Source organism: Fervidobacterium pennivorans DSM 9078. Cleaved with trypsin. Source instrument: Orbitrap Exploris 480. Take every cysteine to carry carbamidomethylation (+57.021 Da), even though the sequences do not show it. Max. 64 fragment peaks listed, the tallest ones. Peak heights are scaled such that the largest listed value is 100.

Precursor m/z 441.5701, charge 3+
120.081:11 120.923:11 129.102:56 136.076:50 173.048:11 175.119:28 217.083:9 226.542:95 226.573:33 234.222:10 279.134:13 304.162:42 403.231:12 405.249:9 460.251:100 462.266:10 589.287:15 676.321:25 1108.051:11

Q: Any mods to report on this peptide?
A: No, nothing to report.

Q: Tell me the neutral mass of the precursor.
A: The neutral mass is 1321.688 Da, from (m/z − 1.00728) × 3.

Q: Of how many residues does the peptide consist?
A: Peptide length = 11 residues.

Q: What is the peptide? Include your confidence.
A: LKLYESEGVER
P(correct): 98%

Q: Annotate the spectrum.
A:
460.251 → y4
136.076 → immonium Y
304.162 → y2
175.119 → y1
676.321 → y6
589.287 → y5
403.231 → y3
217.083 → int. ES
405.249 → int. KLY

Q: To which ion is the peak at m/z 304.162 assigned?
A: m/z 304.162 is due to y2, that is, the last 2 residues (ER), charge 1+.

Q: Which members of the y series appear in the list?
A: y1, y2, y3, y4, y5 and y6.

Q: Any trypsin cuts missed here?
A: 1 missed, following K2.